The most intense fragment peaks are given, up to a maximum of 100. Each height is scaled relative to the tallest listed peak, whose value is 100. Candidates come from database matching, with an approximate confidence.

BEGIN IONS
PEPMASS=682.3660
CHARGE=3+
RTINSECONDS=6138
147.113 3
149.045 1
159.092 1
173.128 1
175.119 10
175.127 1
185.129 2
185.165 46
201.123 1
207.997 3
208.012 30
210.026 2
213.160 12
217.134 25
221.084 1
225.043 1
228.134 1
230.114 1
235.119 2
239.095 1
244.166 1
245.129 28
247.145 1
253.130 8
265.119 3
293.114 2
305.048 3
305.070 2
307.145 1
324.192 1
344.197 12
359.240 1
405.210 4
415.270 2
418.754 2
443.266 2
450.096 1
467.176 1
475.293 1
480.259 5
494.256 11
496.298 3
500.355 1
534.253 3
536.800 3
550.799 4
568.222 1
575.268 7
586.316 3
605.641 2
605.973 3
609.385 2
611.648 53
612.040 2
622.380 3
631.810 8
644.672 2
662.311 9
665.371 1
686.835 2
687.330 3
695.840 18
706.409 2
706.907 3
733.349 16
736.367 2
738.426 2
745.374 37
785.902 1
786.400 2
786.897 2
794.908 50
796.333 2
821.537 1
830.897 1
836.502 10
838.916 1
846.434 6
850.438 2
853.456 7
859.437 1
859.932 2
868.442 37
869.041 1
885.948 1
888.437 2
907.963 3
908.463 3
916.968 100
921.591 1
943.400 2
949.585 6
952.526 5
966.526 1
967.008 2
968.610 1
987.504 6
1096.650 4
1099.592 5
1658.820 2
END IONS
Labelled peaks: none made
Best hit: unknown
Precursor neutral mass: 2044.076 Da

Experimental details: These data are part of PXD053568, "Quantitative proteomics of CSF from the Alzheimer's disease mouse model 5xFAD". The sample was obtained from Mus musculus. The study tests how amyloid pathology in the 5xFAD Alzheimer's disease mouse model changes the cerebrospinal fluid proteome, using an improved CSF collection method. CSF from 7-month-old 5xFAD mice and wild-type littermates (n = 5 each) was analysed by label-free LC-MS/MS with both data-dependent and data-independent acquisition. 5 µL CSF digested with LysC/trypsin in ammonium bicarbonate with deoxycholate, reduced and alkylated, STAGE-tip C18 desalting; EASY-nLC 1000, 120 min gradient, Q Exactive HF, DDA and DIA; label-free quantification. The sample: material: cerebrospinal fluid. Proteins were cut into peptides with trypsin. MS2 spectra: HCD, acquired on Q Exactive HF.